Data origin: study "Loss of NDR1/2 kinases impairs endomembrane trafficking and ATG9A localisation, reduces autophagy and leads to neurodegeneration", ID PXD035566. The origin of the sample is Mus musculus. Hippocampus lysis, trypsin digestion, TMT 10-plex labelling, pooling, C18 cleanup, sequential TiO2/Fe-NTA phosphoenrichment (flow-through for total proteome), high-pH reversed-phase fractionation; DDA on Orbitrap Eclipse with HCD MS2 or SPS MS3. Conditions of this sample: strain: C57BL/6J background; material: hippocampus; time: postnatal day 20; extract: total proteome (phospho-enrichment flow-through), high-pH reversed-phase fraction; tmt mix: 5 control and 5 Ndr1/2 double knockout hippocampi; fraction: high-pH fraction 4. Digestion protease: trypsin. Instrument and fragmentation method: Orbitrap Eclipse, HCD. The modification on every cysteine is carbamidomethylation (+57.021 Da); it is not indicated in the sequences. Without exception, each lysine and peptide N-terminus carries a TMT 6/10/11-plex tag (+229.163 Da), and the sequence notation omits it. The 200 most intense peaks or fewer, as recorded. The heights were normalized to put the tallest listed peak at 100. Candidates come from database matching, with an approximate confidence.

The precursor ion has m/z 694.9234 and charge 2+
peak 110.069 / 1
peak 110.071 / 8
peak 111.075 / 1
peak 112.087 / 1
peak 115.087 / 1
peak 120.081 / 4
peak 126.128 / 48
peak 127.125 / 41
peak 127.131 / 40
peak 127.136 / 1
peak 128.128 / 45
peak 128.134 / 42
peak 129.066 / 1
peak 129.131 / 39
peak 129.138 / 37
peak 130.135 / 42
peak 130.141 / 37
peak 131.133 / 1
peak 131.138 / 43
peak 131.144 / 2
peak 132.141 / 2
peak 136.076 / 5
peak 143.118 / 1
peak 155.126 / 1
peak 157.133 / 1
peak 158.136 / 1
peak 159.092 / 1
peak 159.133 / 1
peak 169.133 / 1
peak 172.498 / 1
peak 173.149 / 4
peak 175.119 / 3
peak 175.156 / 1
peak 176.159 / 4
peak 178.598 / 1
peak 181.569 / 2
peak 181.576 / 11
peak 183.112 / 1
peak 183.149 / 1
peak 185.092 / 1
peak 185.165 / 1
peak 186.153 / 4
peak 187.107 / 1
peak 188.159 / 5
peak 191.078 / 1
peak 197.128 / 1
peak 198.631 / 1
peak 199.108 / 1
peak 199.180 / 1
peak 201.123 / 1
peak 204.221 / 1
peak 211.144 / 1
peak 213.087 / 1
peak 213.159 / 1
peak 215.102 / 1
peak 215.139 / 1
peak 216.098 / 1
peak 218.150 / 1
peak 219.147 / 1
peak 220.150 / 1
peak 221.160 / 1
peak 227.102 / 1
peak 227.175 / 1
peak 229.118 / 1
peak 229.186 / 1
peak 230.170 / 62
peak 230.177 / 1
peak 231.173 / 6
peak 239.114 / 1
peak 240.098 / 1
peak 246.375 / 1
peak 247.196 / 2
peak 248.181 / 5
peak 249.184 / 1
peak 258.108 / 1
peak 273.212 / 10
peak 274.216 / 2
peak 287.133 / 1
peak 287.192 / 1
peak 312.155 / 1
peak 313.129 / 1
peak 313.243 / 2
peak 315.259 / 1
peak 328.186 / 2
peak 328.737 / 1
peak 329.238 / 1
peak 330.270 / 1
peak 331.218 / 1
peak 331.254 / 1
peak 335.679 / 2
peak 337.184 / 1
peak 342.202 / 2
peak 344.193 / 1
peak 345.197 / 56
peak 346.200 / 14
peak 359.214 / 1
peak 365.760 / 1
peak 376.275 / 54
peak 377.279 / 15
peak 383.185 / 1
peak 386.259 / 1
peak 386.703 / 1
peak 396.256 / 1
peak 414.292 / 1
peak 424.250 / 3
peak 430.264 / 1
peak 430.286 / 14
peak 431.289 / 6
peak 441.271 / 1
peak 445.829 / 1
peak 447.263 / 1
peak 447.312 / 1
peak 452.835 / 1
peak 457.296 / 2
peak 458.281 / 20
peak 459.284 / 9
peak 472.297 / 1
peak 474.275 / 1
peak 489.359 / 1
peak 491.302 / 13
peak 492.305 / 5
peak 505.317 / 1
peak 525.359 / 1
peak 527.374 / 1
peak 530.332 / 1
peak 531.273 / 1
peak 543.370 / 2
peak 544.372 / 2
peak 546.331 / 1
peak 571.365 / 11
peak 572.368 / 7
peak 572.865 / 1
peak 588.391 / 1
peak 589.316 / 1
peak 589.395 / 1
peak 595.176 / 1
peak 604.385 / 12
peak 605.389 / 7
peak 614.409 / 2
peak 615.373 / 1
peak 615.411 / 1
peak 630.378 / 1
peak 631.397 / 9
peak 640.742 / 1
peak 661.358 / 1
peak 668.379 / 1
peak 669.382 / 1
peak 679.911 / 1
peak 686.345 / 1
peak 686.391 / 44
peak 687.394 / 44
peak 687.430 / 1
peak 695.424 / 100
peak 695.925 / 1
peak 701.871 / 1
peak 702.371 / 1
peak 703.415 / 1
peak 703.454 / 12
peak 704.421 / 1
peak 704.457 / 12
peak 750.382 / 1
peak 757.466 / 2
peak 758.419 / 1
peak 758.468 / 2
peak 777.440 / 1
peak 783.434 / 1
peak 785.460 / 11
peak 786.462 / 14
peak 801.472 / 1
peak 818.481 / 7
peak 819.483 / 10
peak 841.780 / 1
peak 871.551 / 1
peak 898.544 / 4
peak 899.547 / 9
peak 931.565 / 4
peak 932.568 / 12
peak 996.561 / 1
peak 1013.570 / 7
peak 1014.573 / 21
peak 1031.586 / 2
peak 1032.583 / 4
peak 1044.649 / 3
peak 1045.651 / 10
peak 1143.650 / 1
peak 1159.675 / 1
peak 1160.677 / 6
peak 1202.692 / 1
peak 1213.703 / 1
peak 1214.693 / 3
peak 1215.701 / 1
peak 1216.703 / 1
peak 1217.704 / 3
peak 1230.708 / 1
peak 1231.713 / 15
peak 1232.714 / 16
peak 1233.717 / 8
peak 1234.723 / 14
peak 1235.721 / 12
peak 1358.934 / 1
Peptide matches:
1. DILDVLDK, probability 99%
Modified residues: only the fixed ones | Matched intensity: 63% | Backbone bonds with an ion: 7 of 7 | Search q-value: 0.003 | Taxon: Mus musculus | Observed mass: 1387.832 Da | Peptide ends: one end was not made by the enzyme
Fragment annotation: 126.128 tag reporter | 127.125 tag reporter | 127.131 tag reporter | 127.136 tag reporter | 128.128 tag reporter | 128.134 tag reporter | 129.131 tag reporter | 129.138 tag reporter | 130.135 tag reporter | 130.141 tag reporter | 131.133 tag reporter | 131.138 tag reporter | 131.144 tag reporter | 132.141 tag reporter isotope | 185.165 internal VL-CO | 187.107 internal DV-CO | 199.180 internal IL-CO | 201.123 internal LD-CO | 213.159 internal VL | 215.102 internal DV | 227.175 internal IL | 229.118 internal LD | 230.170 intact tag | 231.173 intact tag isotope | 328.186 internal LDV | 342.202 internal ILD | 345.197 b1 | 346.200 b1 isotope | 376.275 y1 | 377.279 y1 isotope | 430.286 a2 | 431.289 a2 isotope | 441.271 internal ILDV | 458.281 b2 | 459.284 b2 isotope | 474.275 y2-NH3 | 491.302 y2 | 492.305 y2 isotope | 543.370 a3 | 571.365 b3 | 572.368 b3 isotope | 604.385 y3 | 605.389 y3 isotope | 668.379 b4-H2O | 686.391 b4 | 703.454 y4 | 757.466 a5 | 785.460 b5 | 818.481 y5 | 898.544 b6 | 931.565 y6 | 1013.570 b7 | 1044.649 y7